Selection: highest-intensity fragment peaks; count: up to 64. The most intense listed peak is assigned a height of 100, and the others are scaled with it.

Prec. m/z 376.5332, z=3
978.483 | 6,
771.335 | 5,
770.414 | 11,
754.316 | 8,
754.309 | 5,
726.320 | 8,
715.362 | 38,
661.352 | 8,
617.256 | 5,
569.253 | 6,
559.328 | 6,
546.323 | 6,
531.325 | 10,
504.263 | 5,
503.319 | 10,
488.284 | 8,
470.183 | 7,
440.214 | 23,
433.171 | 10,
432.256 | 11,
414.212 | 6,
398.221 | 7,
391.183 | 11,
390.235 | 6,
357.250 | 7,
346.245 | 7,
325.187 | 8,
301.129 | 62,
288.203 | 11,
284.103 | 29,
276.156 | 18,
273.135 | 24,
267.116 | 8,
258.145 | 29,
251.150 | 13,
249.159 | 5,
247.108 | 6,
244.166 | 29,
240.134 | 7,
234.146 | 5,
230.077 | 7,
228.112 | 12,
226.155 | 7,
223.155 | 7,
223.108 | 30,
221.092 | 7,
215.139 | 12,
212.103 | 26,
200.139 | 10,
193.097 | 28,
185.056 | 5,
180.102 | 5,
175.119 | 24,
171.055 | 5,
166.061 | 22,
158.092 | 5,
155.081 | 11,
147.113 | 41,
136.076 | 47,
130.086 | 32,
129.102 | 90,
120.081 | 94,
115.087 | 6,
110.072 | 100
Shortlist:
* KDNEFHLPK	firm
Elemental formula: C51H78N14O15; Monoisotopic mass: 1126.5771 Da; Explained intensity: 39%; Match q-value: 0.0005; Neutral mass: 1126.578 Da
Fragment ions:
978.483 | 6 <unknown>,
771.335 | 5 <b6+>,
770.414 | 11 <y6+>,
754.316 | 8 <b6-NH3+>,
754.309 | 5 <unknown>,
726.320 | 8 <unknown>,
715.362 | 38 <unknown>,
661.352 | 8 <unknown>,
617.256 | 5 <b5-NH3+>,
569.253 | 6 <unknown>,
559.328 | 6 <unknown>,
546.323 | 6 <unknown>,
531.325 | 10 <unknown>,
504.263 | 5 <unknown>,
503.319 | 10 <unknown>,
488.284 | 8 <unknown>,
470.183 | 7 <b4-NH3+>,
440.214 | 23 <unknown>,
433.171 | 10 <unknown>,
432.256 | 11 <unknown>,
414.212 | 6 <unknown>,
398.221 | 7 <internal FHL>,
391.183 | 11 <unknown>,
390.235 | 6 <unknown>,
357.250 | 7 <y3+>,
346.245 | 7 <unknown>,
325.187 | 8 <unknown>,
301.129 | 62 <unknown>,
288.203 | 11 <unknown>,
284.103 | 29 <unknown>,
276.156 | 18 <unknown>,
273.135 | 24 <unknown>,
267.116 | 8 <unknown>,
258.145 | 29 <unknown>,
251.150 | 13 <unknown>,
249.159 | 5 <unknown>,
247.108 | 6 <unknown>,
244.166 | 29 <y2+>,
240.134 | 7 <unknown>,
234.146 | 5 <unknown>,
230.077 | 7 <unknown>,
228.112 | 12 <unknown>,
226.155 | 7 <y2-H2O+>,
223.155 | 7 <unknown>,
223.108 | 30 <unknown>,
221.092 | 7 <unknown>,
215.139 | 12 <unknown>,
212.103 | 26 <unknown>,
200.139 | 10 <unknown>,
193.097 | 28 <unknown>,
185.056 | 5 <unknown>,
180.102 | 5 <unknown>,
175.119 | 24 <unknown>,
171.055 | 5 <unknown>,
166.061 | 22 <unknown>,
158.092 | 5 <unknown>,
155.081 | 11 <unknown>,
147.113 | 41 <y1+>,
136.076 | 47 <unknown>,
130.086 | 32 <y1-NH3+>,
129.102 | 90 <y1-H2O+>,
120.081 | 94 <F immonium>,
115.087 | 6 <unknown>,
110.072 | 100 <H immonium>

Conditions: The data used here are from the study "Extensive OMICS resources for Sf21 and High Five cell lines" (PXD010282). Organisms in this study: Spodoptera frugiperda and Trichoplusia ni. Sample details: strain: Sf21; material: cells; extract: tryptic peptides, high pH reversed-phase prefractionated; method: MaxQuant Andromeda peak list, HCD FTMS. The protease used was trypsin. The software merged each recognised isotope cluster into one peak at charge 1.